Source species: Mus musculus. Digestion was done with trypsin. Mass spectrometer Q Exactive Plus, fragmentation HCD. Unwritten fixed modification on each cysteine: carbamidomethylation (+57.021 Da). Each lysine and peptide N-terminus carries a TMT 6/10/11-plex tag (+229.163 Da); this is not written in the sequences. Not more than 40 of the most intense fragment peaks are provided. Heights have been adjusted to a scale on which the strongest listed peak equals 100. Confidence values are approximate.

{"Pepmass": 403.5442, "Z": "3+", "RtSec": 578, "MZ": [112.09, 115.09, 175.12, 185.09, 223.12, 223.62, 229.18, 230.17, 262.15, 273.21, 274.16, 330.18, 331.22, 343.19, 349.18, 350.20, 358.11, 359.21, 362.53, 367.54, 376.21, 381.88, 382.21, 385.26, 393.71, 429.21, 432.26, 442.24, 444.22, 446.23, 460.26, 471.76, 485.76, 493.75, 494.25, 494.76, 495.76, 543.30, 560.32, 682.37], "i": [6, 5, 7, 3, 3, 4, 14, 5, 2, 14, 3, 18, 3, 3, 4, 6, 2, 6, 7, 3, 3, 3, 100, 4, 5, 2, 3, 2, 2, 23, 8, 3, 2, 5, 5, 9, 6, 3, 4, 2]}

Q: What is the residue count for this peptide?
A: Its length is 8 residues.

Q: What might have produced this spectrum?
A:
* ETM(ox)RPSSR | high

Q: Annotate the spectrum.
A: p-CH4SO+++ at 382.21 | y(4) at 446.23 | b(2) at 460.26 | y(1) at 175.12 | Imm-R-NH3 at 112.09 | b(1) at 359.21 | whole tag at 230.17 | y(4)++ at 223.62 | y(3) at 349.18 | a(1) at 331.22 | b(3)-CH4SO at 543.30 | a(2) at 432.26 | b(2)-H2O at 442.24 | y(2) at 262.15 | y(4)-NH3 at 429.21

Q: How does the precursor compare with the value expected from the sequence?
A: m/z (calc) = 403.5467; error = -6.1 ppm.

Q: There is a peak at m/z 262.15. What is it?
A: The peak at m/z 262.15 is assigned to y(2), which represents the last 2 residues (SR), charge 1+.

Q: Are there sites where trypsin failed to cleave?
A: Zero missed sites.

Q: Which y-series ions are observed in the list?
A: y1, y2, y3 and y4.